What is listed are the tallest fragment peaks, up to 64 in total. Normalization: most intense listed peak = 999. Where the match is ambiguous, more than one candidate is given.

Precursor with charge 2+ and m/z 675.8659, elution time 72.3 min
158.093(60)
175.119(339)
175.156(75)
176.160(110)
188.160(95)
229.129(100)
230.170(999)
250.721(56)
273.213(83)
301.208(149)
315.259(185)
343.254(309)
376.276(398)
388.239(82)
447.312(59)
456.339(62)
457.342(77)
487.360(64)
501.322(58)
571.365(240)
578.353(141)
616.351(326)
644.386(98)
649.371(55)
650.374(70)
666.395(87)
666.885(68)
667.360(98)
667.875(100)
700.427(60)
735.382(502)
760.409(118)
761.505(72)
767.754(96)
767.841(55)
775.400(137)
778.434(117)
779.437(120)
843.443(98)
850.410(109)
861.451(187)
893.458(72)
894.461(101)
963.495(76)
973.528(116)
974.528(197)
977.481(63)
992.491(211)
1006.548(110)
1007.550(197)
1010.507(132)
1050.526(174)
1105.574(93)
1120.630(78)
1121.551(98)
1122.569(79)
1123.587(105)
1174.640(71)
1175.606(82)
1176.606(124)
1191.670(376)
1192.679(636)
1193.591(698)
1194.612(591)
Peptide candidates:
#1 [TMT6plex]-ASIDGSTMIAR: 99%
Modifications: a TMT 6/10/11-plex tag on the N-terminus
Chemical formula: C53[13C]4H100N15[15N]O19S
Intensity explained: 36%
Backbone bonds with an ion: 9 of 10
Observed mass: 1349.717 Da
Fragment matches:
whole tag: 230.170
y7: 735.382
y1: 175.119
b4: 616.351
b8: 992.491
b7: 861.451
y10: 1050.526
b1: 301.208
b10: 1176.606
b6: 760.409
y8: 850.410
y2-NH3: 229.129
b7-H2O: 843.443
b9: 1105.574
a1: 273.213
b2: 388.239
y9: 963.495
y1-NH3: 158.093
b3: 501.322

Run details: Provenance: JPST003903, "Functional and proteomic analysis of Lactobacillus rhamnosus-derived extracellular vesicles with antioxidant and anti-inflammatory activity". The biological material was derived from Lacticaseibacillus rhamnosus. Recorded for this sample: strain: BS-Pro-8 (KCTC 15876BP); material: bacterial vesicles (extracellular vesicles and cell-derived vesicles, pooled); method: TMT 6-plex, nano-LC C18, Orbitrap Exploris 480; tmt channels: extracellular vesicles and cell-derived vesicles. Protein digestion was performed with trypsin. Fragmentation used: HCD.